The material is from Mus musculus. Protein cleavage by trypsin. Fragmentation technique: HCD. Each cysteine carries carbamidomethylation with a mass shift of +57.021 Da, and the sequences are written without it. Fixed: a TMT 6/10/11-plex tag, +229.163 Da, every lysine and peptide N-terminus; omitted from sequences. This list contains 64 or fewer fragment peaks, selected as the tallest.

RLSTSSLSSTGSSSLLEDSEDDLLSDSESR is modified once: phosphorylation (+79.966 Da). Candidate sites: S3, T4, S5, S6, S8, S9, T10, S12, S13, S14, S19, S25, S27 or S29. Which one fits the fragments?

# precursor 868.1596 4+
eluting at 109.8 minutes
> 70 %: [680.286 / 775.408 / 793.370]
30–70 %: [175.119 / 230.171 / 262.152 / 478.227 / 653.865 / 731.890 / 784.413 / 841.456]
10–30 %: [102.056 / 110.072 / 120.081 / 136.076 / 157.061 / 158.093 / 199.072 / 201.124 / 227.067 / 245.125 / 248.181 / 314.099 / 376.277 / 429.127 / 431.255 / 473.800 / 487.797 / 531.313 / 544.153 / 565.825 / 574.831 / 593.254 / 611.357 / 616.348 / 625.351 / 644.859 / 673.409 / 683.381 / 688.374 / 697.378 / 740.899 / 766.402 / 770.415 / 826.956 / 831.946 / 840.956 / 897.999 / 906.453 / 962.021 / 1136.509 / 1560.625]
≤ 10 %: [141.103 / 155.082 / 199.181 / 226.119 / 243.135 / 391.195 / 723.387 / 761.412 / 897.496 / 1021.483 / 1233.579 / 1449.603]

What is seen for b14++ at 784.413, b15++ at 840.956 and b17++ at 962.021 fits S19 and does not fit S14. Checked against b13++ at 740.899, b14++ at 784.413 and b15++ at 840.956: S19 fits, no fit for S13. What is seen for y6 at 680.286, y7 at 793.370 and y8 at 906.453 fits S19 and does not fit S25. S19 is the modified position, so the peptide reads RLSTSSLSSTGSSSLLEDS(+79.97)EDDLLSDSESR.

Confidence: secure, 98%
Matched peaks: 102.056: immonium E, 158.093: y1-NH3, 175.119: y1, 201.124: int(LS), 230.171: cleaved tag, 243.135: int(LE), 245.125: y2-NH3, 262.152: y2, 391.195: y3, 431.255: b6++, 478.227: y4, 487.797: b7++, 531.313: b8++, 565.825: b9-H2O++, 574.831: b9++, 593.254: y5, 616.348: b10-H2O++, 625.351: b10++, 644.859: b11-H2O++, 653.865: b11++, 680.286: y6, 688.374: b12-H2O++, 697.378: b12++, 731.890: b13-H2O++, 740.899: b13++, 775.408: b14-H2O++, 784.413: b14++, 793.370: y7, 831.946: b15-H2O++, 840.956: b15++, 841.456: b15++ isotope, 897.496: b16++, 897.999: b16++ isotope, 906.453: y8, 962.021: b17++, 1021.483: y9, 1136.509: y10, 1449.603: y13-H3PO4